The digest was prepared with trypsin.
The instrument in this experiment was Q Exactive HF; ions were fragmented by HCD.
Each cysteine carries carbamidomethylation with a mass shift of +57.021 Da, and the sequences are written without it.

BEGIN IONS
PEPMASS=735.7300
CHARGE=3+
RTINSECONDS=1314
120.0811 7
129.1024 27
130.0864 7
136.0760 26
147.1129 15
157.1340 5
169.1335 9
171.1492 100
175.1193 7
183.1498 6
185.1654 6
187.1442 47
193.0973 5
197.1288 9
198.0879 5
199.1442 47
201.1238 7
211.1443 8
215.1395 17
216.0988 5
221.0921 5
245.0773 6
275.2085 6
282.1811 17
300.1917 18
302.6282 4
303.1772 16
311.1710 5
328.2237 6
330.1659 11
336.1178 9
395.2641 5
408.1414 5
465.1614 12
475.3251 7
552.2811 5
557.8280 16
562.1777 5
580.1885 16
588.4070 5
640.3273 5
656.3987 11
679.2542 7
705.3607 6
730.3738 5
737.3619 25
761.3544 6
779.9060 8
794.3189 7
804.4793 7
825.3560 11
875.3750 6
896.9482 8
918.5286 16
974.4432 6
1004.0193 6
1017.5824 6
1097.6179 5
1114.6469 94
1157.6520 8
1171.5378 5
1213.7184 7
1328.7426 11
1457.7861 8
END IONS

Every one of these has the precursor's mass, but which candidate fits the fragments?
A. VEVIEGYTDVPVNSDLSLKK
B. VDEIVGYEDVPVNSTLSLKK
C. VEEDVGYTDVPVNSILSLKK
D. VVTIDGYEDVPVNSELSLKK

Candidate D.

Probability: 99%
Identified fragments:
  129.1024 y1-H2O
  130.0864 y1-NH3
  136.0760 immonium Y
  147.1129 y1
  169.1335 int(VP-CO)
  171.1492 a2
  187.1442 int(TI-CO)
  193.0973 int(GY-CO)
  197.1288 int(VP)
  199.1442 b2
  201.1238 int(VT)
  215.1395 int(TI)
  221.0921 int(GY)
  245.0773 int(ED)
  275.2085 y2
  282.1811 b3-H2O
  300.1917 b3
  311.1710 int(PVN)
  330.1659 int(TID)
  336.1178 int(DGY)
  395.2641 b4-H2O
  408.1414 int(YED)
  465.1614 int(DGYE)
  475.3251 y4
  557.8280 y10^2
  588.4070 y5
  640.3273 int(PVNSEL)
  730.3738 b7-H2O
  804.4793 y7
  896.9482 y16^2
  918.5286 y8
  974.4432 b9-H2O
  1004.0193 y18^2
  1017.5824 y9
  1097.6179 y10-NH3
  1114.6469 y10
  1213.7184 y11
  1328.7426 y12
  1457.7861 y13